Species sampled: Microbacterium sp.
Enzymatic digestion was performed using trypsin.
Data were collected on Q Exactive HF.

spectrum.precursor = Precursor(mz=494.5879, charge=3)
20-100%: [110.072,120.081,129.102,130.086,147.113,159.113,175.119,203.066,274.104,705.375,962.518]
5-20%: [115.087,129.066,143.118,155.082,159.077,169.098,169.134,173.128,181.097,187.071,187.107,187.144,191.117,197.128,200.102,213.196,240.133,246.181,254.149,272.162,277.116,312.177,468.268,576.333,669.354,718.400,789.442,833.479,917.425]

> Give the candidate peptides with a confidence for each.
* VSDAFEKETGATVK (99%)

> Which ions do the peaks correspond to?
120.08,immonium F
129.10,y1-H2O
130.09,y1-NH3
147.11,y1
159.11,a2
169.10,b2-H2O
187.11,b2
246.18,y2
254.15,int(ATV-H2O)
272.16,int(ATV)
274.10,int(SDA)
576.33,y6
705.38,y7
833.48,y8
962.52,y9

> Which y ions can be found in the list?
y1, y2, y6, y7, y8 and y9.

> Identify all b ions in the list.
b2.

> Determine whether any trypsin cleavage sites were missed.
1; cleavage was missed after K7.

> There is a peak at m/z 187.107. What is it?
Ion: b2. m/z: 187.107. Corresponds to the first 2 residues (VS), charge 1+.